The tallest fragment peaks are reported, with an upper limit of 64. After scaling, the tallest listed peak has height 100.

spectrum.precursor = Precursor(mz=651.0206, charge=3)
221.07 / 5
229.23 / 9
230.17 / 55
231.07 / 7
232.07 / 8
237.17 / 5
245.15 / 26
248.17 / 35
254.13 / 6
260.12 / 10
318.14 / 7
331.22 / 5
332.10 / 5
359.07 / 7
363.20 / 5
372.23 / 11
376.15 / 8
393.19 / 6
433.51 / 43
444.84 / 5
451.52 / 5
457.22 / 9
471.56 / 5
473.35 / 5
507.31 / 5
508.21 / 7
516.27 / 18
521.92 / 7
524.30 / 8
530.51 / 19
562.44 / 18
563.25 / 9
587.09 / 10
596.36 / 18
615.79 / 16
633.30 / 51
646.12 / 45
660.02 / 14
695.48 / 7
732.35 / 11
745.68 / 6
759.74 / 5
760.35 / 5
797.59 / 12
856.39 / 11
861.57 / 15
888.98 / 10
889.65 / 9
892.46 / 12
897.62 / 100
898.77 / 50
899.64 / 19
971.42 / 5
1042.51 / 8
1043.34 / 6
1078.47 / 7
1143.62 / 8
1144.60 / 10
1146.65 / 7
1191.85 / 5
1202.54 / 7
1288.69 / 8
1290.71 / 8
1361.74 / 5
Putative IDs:
* [TMT6plex]-YNRPLGEC[Carbamidomethyl]VAEGK[TMT6plex] | very strong, 99%
Mods: a TMT 6/10/11-plex tag on the N-terminus, carbamidomethylation on C8 and a TMT 6/10/11-plex tag on K13 | Formula: C79[13C]8H141N21[15N]2O25S | Mass error: +0.0 ppm | Share of listed intensity explained: 31% | From protein: Receptor tyrosine-protein kinase erbB-3 (Erbb3, Q61526) | Organism: Mus musculus | Order taken from the database: G6-E7
Peak assignments: {"633.30": "y4", "433.51": "y2", "530.51": "b7 2+", "562.44": "y3", "596.36": "y9 2+", "660.02": "b9 2+", "892.46": "y6", "732.35": "y5", "856.39": "b5-NH3", "457.22": "b6-NH3 2+ or b6-H2O 2+", "376.15": "y1", "1288.69": "y10", "1042.51": "b7-NH3", "695.48": "b10 2+", "1078.47": "y8", "1202.54": "b8-NH3", "1043.34": "b7-NH3 isotope", "393.19": "b1", "507.31": "b2", "760.35": "b4"}

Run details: The specimen is from Mus musculus. The protease used was trypsin. Instrument for these spectra: Orbitrap Eclipse. Low-resolution MS/MS; allow 0.5 m/z on fragment masses.